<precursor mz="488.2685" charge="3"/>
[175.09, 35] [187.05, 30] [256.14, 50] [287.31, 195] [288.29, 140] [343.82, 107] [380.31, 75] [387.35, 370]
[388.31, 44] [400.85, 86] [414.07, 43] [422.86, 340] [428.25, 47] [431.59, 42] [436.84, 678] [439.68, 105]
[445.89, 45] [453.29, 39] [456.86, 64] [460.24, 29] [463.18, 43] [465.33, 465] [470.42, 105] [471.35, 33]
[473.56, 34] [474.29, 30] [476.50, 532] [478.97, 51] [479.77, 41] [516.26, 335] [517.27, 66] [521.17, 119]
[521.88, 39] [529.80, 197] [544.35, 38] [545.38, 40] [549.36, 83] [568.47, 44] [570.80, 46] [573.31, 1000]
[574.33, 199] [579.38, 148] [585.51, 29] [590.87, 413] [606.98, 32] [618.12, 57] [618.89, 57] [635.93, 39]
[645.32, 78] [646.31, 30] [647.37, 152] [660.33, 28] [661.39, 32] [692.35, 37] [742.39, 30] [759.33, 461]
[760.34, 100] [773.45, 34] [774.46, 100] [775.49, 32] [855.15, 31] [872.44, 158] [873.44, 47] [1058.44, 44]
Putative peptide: EYKIENLGEVLR
Confidence: 99%
PTMs: none | Precursor mass error: +0.6 ppm | Cleavages seen: 8 of 11 | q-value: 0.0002 | Protein: Transmembrane 9 superfamily member (A0A8W8J331) | Residues: 70-81 | Species: Magallana gigas | Order not fixed by the main ion series: E1-K3, V10-L11
Peak assignments: 573.31 (y5); 436.84 (b7-H2O++); 465.33 (y8++); 387.35 (y3); 516.26 (y4); 574.33 (y5 M+1); 529.80 (b9-H2O++); 287.31 (y5++); 872.44 (b7-H2O); 579.38 (b10-H2O++); 343.82 (y6++); 400.85 (y7++); 873.44 (b7-H2O M+1); 445.89 (b7++); 388.31 (y3 M+1); 521.88 (y9++); 175.09 (y1); 474.29 (b8++)

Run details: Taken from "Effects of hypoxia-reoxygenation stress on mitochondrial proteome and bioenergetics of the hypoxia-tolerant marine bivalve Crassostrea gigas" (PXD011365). The sample was prepared from Magallana gigas. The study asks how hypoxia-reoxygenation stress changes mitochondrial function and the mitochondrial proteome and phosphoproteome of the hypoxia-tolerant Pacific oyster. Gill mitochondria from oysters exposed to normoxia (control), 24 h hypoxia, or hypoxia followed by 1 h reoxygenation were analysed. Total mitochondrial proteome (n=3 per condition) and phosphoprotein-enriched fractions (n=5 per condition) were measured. Recorded for this sample: material: gill mitochondria; extract: phosphoprotein-enriched mitochondrial proteins. Enzyme: trypsin. Expect fragment mass errors of up to 0.5 m/z.